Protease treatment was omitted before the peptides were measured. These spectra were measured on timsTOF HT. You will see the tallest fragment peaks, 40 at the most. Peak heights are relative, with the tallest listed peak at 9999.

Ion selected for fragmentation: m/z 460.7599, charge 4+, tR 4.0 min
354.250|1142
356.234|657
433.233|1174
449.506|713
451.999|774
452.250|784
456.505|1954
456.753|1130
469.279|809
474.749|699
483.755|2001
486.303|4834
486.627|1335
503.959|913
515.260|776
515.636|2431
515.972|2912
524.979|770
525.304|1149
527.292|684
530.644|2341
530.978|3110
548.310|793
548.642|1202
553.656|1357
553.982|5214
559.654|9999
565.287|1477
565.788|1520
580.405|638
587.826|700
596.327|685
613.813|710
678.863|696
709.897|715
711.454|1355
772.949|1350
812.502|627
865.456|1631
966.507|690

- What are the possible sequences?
  YSSKRKYDTPKPKKN
Conf.: almost certain, 98%

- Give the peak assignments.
  354.250 internal KPK
356.234 y6++
456.505 precursor-NH3++++
456.753 precursor-NH3++++ isotope
469.279 y4-NH3
486.303 y4
527.292 b13+++
530.644 y13+++
530.978 y13+++ isotope
559.654 y14+++
565.287 b9++
565.788 b9++ isotope
613.813 b10++
711.454 y6
812.502 y7

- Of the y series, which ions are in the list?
  y4, y6, y7, y13 and y14.

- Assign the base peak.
  The annotation at m/z 559.654 is y14+++, which stands for the last 14 residues (SSKRKYDTPKPKKN), charge 3+.